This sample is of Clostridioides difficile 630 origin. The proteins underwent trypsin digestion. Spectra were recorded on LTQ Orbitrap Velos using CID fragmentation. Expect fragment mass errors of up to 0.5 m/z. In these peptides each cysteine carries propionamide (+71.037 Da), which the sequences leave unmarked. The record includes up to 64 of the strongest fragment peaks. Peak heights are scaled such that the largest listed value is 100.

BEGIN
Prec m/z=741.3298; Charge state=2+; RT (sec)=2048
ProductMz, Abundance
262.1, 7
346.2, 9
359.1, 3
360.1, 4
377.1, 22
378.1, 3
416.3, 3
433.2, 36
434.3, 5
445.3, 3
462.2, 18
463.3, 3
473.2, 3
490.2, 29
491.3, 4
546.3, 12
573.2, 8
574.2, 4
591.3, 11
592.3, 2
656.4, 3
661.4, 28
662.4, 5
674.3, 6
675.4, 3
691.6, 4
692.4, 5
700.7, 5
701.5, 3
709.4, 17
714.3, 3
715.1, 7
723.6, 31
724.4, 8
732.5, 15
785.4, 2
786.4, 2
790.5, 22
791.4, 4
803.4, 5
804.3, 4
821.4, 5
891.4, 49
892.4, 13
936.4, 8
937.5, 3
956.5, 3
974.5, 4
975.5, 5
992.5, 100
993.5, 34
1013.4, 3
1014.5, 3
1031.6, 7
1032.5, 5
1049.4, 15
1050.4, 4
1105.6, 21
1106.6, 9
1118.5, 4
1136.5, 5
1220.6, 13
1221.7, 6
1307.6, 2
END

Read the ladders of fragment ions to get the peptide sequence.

For the precursor at m/z 741.3298 in charge state 2+, the neutral mass is 1480.645 Da.

y ladder as read from the C-terminus, with water plus a proton (19.018) as the base:
y? 346.2: +327.2 = a stretch that the mass alone does not identify
y? 433.2: +87.0 = S
y? 546.3: +113.1 = L/I
y? 661.4: +115.1 = D
y? 790.5: +129.1 = E
y? 891.4: +100.9 = T
y? 992.5: +101.1 = T
y? 1105.6: +113.1 = L/I
y? 1220.6: +115.0 = D
Gap from the last y ion to MH+: 261.1 = a mass that would fit C(+71.04) + S, or F + N, or M(+15.99) + N

b-ion ladder, read starting at the N-terminus, from a single proton (1.007):
b2 262.1: +261.1 = a mass that would fit C(+71.04) + S, or F + N, or M(+15.99) + N
b3 377.1: +115.0 = D
b4 490.2: +113.1 = L/I
b5 591.3: +101.1 = T
b6 692.4: +101.1 = T
b7 821.4: +129.0 = E
b8 936.4: +115.0 = D
b9 1049.4: +113.0 = L/I
b10 1136.5: +87.1 = S
b12 1307.6: +171.1 = a mass that would fit G + N
Spacing between the final b ion and MH+ minus water: 156.0 = R

These steps get as far as {261.1}DLTTEDLS{171.1}R, leaving the gaps open. Each L may be isoleucine.

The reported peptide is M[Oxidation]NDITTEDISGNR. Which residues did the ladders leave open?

M[Oxidation]N accounts for the 261.1 gap (calc. 261.078).
GN accounts for the 171.1 gap (calc. 171.064).
Its calculated mass is 1480.646 Da, and the precursor gives 1480.645.

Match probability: 99%
Identified fragments: {"y9": 992.5, "y8": 891.4, "y4": 433.2, "y9 13C": 993.5, "b4": 490.2, "y6": 661.4, "b3": 377.1, "y7": 790.5, "y10": 1105.6, "a4": 462.2, "b9": 1049.4, "precursor-H2O++": 732.5, "y11": 1220.6, "y8 13C": 892.4, "y5": 546.3, "b5": 591.3, "y10 13C": 1106.6, "y3": 346.2, "b5-H2O": 573.2, "b8": 936.4, "b2": 262.1, "b9-H2O": 1031.6, "y11 13C": 1221.7, "b6-H2O": 674.3, "b10": 1136.5, "b7": 821.4, "b7-H2O": 803.4, "b6": 692.4, "y6 13C": 662.4, "y4 13C": 434.3, "y9-NH3": 975.5, "b9 13C": 1050.4, "b3-NH3": 360.1, "y7 13C": 791.4, "b4 13C": 491.3, "y9-H2O": 974.5, "b10-H2O": 1118.5, "b3-H2O": 359.1, "b8 13C": 937.5, "b3 13C": 378.1, "y4-NH3": 416.3, "b4-NH3": 473.2, "b5 13C": 592.3, "b12": 1307.6}